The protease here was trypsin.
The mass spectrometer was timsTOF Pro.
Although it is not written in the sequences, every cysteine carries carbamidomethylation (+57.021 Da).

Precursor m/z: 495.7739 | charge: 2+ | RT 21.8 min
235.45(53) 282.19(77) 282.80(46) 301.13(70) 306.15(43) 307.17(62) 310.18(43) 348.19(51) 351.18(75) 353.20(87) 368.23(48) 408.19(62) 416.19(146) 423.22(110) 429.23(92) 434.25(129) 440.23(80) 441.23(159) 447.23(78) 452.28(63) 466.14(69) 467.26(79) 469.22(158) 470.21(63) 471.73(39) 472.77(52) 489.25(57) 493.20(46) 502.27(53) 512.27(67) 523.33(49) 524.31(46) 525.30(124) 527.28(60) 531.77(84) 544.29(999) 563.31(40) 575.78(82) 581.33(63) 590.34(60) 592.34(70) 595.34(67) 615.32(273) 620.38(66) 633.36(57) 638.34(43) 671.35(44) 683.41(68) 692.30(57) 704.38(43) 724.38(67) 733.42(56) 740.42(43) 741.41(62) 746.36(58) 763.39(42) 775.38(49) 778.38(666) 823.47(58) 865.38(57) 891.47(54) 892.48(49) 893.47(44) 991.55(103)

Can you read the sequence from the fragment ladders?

With m/z 495.7739 and charge 2+, the precursor has a neutral mass of 989.533 Da.

Beginning at water plus a proton (19.018), read the y ions from the C-terminus:
y2 310.18: +291.16 = a gap consistent with K + Y
y3 447.23: +137.05 = H
y4 544.29: +97.06 = P
y5 615.32: +71.03 = A
y6 778.38: +163.06 = Y
y7 891.47: +113.09 = L/I
Delta (MH+ - last y): 99.07 = V

Putting the steps together: VLYAPH[291.16]. This is not a full sequence. Each L may be isoleucine.

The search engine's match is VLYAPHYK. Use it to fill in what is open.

YK weighs 291.158, for the gap of 291.16.
Total: 989.533 Da calculated, 989.533 Da from the precursor.

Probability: 0.99
Ions assigned: {"544.29": "y4", "778.38": "y6", "615.32": "y5", "469.22": "YAPH internal", "447.23": "y3", "891.47": "y7", "306.15": "APH internal", "310.18": "y2"}